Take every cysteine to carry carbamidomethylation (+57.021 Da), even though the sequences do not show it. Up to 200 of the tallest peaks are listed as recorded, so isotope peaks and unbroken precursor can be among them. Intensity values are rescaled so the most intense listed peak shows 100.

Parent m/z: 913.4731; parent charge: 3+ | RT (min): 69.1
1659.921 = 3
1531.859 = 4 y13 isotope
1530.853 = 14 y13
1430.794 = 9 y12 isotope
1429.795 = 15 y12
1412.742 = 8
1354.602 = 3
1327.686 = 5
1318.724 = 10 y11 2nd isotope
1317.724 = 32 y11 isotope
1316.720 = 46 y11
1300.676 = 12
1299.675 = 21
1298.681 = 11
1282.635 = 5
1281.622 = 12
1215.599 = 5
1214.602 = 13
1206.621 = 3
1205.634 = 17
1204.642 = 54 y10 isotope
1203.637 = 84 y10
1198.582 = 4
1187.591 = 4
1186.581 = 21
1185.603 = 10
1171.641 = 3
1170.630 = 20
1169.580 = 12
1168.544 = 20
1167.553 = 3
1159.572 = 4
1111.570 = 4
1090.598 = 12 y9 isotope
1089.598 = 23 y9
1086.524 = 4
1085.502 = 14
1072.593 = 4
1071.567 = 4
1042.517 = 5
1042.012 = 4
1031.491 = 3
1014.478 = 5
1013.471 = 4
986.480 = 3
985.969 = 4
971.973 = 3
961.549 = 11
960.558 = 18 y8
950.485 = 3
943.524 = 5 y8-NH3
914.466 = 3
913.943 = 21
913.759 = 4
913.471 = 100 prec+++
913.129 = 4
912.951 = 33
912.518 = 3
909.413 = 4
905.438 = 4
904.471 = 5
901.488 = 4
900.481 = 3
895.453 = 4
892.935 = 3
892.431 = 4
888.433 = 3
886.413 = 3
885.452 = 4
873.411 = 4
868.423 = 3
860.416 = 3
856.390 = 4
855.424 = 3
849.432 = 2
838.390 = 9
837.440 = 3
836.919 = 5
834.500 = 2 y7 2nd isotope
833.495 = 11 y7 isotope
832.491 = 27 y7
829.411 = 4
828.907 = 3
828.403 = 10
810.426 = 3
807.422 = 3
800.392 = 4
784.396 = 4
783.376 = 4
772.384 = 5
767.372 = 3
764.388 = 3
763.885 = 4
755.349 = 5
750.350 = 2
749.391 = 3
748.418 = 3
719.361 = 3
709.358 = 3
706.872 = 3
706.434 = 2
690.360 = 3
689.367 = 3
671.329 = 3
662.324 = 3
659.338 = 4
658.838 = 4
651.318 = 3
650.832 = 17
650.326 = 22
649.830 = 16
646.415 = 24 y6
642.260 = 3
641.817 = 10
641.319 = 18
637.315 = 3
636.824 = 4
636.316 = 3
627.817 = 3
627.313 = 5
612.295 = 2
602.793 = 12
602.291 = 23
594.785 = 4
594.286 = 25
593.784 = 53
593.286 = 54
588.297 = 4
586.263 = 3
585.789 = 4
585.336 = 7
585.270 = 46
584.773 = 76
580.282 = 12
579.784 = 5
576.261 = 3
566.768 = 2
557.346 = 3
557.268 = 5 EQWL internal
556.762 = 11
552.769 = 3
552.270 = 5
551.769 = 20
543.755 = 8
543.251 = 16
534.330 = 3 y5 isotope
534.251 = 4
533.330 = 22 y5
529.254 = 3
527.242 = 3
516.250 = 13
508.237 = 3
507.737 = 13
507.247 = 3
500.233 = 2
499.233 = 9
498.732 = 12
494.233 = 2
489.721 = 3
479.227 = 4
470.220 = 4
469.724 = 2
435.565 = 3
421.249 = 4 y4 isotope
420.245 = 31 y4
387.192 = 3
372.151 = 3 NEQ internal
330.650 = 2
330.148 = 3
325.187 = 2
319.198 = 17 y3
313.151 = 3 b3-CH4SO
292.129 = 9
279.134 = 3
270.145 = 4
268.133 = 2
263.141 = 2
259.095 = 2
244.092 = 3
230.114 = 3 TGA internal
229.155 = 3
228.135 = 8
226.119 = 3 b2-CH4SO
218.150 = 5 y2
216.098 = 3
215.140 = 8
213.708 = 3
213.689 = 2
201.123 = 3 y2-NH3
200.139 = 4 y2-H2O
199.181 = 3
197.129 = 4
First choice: (carb)-M(ox)VSHHNLTTGATLINEQWLLTTAK (confidence 0.90)
Formula: C119H192N34O38S | Bonds covered: 12 of 23 | Precursor neutral mass: 2737.397 Da | Order not fixed by the main ion series: M1-A11, A23-K24

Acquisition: Species of origin: Homo sapiens. Conditions of this sample: material: lung tissue; clinical group: adjacent non-malignant lung tissue; method: nanoLC-MS/MS, Q Exactive Plus, data-dependent, label-free. Proteins were subjected to digestion with trypsin. Fragmentation technique: HCD.